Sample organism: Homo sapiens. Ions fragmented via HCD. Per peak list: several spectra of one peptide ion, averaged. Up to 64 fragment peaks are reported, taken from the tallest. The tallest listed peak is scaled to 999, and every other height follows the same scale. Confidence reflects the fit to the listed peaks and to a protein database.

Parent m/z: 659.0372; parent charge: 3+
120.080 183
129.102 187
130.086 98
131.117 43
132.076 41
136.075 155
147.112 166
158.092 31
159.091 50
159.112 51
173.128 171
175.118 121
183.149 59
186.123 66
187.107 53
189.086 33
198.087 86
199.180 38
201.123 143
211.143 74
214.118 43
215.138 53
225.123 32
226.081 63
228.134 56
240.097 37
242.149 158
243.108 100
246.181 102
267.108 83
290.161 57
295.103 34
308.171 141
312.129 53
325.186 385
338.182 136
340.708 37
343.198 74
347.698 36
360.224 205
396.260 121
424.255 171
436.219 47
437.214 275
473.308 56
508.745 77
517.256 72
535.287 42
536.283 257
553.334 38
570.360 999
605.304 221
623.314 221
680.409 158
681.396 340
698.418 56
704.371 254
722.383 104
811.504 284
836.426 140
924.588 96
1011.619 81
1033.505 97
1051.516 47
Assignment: GIHEVSVNQSLLQPLNVK (prob. 99%)
Modified residues: none; Elemental formula: C87H147N25O27; Monoisotopic mass: 1974.0898 Da; Backbone bonds with an ion: 15 of 17; Protein match: Keratin, type II cytoskeletal 2 epidermal (KRT2, P35908); Protein positions: 149-166; Taxon: Homo sapiens
Fragment assignments: 129.10 is y1-H2O, 130.09 is y1-NH3, 147.11 is y1, 159.11 is VS-CO internal, 173.13 is SL-CO internal, 183.15 is PL-CO internal, 186.12 is VN-CO internal, 187.11 is VS internal, 201.12 is SL internal, 211.14 is PL internal, 214.12 is VN internal, 228.13 is LN internal, 242.15 is LQ internal, 243.11 is NQ internal, 246.18 is y2, 267.11 is HE internal, 290.16 is b3-H2O, 308.17 is b3, 325.19 is PLN internal, 343.20 is y3-NH3, 360.22 is y3, 424.26 is PLNV internal, 437.21 is b4, 473.31 is y4, 517.26 is b10-H2O 2+, 536.28 is b5, 553.33 is y5-NH3, 570.36 is y5, 605.30 is b6-H2O, 623.31 is b6, 681.40 is y6-NH3, 698.42 is y6, 704.37 is b7-H2O, 722.38 is b7, 811.50 is y7, 836.43 is b8, 924.59 is y8, 1011.62 is y9, 1033.51 is b10-H2O, 1051.52 is b10